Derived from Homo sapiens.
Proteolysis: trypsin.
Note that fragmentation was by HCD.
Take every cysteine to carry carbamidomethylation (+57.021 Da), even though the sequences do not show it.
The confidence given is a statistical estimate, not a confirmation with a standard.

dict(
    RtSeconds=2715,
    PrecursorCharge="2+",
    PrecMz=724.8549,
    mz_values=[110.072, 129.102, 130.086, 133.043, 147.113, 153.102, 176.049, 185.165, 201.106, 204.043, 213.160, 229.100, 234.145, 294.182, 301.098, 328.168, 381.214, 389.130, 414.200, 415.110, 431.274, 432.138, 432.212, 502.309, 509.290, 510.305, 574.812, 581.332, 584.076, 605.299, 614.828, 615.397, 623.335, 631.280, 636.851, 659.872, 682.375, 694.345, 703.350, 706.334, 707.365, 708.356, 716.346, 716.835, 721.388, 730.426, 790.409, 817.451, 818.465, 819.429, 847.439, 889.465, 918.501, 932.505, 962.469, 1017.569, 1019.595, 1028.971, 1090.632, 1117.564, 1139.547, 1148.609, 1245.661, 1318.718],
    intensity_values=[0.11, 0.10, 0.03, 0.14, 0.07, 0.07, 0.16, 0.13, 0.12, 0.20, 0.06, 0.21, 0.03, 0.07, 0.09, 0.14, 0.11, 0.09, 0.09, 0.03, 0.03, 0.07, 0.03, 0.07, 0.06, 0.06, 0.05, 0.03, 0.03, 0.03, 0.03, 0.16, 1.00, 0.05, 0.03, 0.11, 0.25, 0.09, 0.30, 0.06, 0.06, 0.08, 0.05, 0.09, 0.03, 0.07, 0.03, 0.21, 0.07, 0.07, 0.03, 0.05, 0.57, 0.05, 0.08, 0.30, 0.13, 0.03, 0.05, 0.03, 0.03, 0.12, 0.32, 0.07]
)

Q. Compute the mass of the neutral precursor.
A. Neutral mass = 2 × (m/z − 1.00728) = 1447.695 Da.

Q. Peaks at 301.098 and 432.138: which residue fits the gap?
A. The step is 131.040; methionine (M) has residue mass 131.040 and matches it.

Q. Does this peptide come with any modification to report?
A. Yes. The peptide carries the following: carbamylation on the N-terminus.

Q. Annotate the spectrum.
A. {"623.335": "y11++", "918.501": "y8+", "1245.661": "y11+", "1017.569": "y9+", "229.100": "int(PM)", "817.451": "y7+", "204.043": "b1+", "615.397": "y5+", "176.049": "a1+", "328.168": "int(PMV)", "133.043": "imm. C(cam)", "1148.609": "y10+", "201.106": "int(PM-CO)", "129.102": "y1-H2O+", "301.098": "b2+", "502.309": "y4+", "147.113": "y1+", "432.138": "b3+", "730.426": "y6+", "509.290": "y9++", "716.346": "p-NH3++", "574.812": "y10++", "631.280": "int(PMVTSD)", "614.828": "y11-NH3++", "130.086": "y1-NH3+", "431.274": "y3+"}

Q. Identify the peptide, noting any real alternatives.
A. {"[+43.0058]-CPMVTSDIAQRK": 0.99}